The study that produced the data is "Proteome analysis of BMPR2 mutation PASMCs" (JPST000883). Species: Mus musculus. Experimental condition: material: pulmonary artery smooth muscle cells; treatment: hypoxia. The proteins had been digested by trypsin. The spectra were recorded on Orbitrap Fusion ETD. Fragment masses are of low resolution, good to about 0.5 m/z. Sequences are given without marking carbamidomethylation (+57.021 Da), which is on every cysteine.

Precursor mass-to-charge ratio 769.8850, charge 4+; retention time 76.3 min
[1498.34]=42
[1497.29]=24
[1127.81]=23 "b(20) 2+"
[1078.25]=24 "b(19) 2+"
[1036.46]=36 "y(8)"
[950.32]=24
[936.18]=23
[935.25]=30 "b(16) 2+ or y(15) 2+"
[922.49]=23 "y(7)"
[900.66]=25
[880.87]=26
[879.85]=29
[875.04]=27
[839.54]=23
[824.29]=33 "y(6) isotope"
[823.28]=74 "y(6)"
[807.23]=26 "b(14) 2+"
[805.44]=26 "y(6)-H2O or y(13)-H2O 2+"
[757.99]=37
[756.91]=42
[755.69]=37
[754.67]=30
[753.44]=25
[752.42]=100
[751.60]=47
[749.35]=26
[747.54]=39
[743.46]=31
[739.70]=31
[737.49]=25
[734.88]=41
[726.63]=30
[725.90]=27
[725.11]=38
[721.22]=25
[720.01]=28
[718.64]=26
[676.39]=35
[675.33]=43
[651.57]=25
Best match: LIENVDPEKAVQLYQQTANVFENEER
Chance of being right: 0.90
Modifications: none
Monoisotopic mass: 3075.5149 Da
Mass error: -1.3 ppm
Explained intensity: 22%
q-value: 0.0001
Taxon: Mus musculus
Measured neutral mass: 3075.511 Da
Stretches of unproven order: L1-Y14, Q15-A18, F21-R26